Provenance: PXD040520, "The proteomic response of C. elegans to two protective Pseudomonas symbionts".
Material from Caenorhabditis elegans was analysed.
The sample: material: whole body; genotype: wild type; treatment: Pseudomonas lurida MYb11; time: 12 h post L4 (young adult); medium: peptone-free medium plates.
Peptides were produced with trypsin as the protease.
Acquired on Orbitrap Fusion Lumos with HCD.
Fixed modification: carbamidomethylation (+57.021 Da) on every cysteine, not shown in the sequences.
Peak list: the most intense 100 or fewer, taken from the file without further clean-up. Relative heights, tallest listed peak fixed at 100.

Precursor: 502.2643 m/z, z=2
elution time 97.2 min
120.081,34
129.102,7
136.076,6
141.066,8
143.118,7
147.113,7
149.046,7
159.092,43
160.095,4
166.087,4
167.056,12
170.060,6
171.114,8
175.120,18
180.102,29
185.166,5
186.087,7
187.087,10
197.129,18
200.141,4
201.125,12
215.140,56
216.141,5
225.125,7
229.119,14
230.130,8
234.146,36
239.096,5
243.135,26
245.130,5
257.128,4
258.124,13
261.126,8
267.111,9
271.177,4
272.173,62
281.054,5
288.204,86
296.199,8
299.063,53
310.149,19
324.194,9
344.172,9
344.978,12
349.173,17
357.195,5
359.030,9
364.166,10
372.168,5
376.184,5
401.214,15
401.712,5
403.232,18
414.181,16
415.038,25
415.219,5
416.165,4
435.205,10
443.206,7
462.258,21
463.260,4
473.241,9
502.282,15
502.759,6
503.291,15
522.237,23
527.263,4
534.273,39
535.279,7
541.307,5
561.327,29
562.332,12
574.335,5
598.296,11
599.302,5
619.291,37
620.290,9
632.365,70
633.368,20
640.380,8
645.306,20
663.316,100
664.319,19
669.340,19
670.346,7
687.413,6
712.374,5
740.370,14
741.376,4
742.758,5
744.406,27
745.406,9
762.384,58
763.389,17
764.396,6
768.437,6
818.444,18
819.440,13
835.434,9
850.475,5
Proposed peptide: GGAWAVLDSK
Estimated confidence: 0.99
Modified residues: none
Theoretical neutral mass: 1002.5134 Da
Precursor error: +0.6 ppm
Protein: Acetyl-CoA carboxylase (pod-2, H2L0M0)
Species: Caenorhabditis elegans
Observed mass: 1002.514 Da
Stretches of unproven order: G1-A3
Fragment ions: 147.11 is y1 | 234.15 is y2 | 349.17 is y3 | 462.26 is y4 | 561.33 is y5 | 632.37 is y6 | 818.44 is y7 | 186.09 is b3 | 372.17 is b4 | 443.21 is b5 | 129.10 is y1-H2O | 401.21 is y7-NH3^2 | 344.17 is a4 | 159.09 is imm(W) | 160.10 is imm(W)+i | 401.71 is y7-NH3^2+i | 463.26 is y4+i | 562.33 is y5+i | 633.37 is y6+i | 819.44 is y7+i
Likely also present: EHFIAAAFPSACGK (3+, m/z 502.58): 267.11 is b2 | 364.17 is y3 | 414.18 is b3 | 435.21 is y4 | 522.24 is y5 | 527.26 is b4 | 619.29 is y6 | 669.34 is b6